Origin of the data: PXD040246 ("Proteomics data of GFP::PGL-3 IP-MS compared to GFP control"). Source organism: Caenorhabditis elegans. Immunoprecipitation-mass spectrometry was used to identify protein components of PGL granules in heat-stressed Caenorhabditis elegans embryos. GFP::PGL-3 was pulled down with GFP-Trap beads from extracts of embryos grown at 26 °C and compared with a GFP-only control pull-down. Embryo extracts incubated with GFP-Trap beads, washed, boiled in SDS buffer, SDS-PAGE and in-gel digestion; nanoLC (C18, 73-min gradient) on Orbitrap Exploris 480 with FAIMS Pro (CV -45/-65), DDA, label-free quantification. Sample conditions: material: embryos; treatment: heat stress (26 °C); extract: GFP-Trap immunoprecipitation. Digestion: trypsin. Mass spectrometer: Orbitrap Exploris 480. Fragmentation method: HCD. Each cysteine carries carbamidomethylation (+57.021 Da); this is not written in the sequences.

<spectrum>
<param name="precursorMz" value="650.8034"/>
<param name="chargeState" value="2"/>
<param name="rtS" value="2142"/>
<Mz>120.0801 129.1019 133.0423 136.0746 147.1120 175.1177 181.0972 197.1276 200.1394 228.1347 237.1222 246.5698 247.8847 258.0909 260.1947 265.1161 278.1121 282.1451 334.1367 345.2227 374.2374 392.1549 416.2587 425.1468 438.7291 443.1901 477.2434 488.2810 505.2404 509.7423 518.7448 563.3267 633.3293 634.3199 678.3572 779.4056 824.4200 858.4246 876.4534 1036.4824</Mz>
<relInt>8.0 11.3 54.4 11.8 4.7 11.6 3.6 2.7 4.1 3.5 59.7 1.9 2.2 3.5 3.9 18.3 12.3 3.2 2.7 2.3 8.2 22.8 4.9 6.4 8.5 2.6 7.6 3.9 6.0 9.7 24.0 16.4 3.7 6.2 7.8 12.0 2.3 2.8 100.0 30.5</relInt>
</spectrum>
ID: TYCPTDFAAVR, probability 99%
Modifications: only the fixed ones | Molecular formula: C57H85N15O18S | Monoisotopic mass: 1299.5918 Da | Bonds covered: 8 of 10 | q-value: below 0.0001 | Protein's organism: Caenorhabditis elegans | Neutral mass: 1299.592 Da
Matched peaks:
120.0801  immonium F
133.0423  immonium C(cam)
136.0746  immonium Y
175.1177  y1
237.1222  a2
258.0909  CP internal
265.1161  b2
334.1367  DFA internal
345.2227  y3
416.2587  y4
425.1468  b3
438.7291  y8 2+
509.7423  y9-H2O 2+
518.7448  y9 2+
563.3267  y5
678.3572  y6
779.4056  y7
876.4534  y8
1036.4824  y9